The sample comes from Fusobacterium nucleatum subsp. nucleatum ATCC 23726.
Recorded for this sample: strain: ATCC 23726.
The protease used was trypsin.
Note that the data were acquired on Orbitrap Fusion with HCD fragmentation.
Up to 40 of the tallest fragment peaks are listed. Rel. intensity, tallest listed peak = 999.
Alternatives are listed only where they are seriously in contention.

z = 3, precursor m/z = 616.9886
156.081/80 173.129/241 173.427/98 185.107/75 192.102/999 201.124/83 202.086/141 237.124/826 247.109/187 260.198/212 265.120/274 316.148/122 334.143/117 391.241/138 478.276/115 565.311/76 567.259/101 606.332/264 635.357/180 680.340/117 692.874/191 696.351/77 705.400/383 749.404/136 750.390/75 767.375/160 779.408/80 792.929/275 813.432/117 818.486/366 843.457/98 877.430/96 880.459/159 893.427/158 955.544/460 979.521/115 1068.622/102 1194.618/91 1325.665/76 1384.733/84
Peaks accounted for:
* 260.198 = y2
* 391.241 = y3
* 606.332 = y5
* 705.400 = y6
* 818.486 = y7
* 955.544 = y8
* 478.276 = y8²⁺
* 1068.622 = y9
* 635.357 = y11²⁺
* 1384.733 = y12
* 692.874 = y12²⁺
* 792.929 = y14²⁺
* 843.457 = y15²⁺
* 265.120 = b2
* 247.109 = b2-H2O
* 334.143 = b3-H2O
* 237.124 = a2
* 173.129 = SL-CO internal
* 201.124 = SL internal
Likeliest peptide: YTSLDSNLHIVSQMLK (prob. 0.99)
Formula: C81H133N21O26S
Theoretical neutral mass: 1847.9451 Da
Precursor mass error: -0.6 ppm
Intensity explained: 59%
Bond coverage: 11 of 15
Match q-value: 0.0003
Source protein: N-acetyl sugar amidotransferase (HMPREF0397_1941, D5RFF6)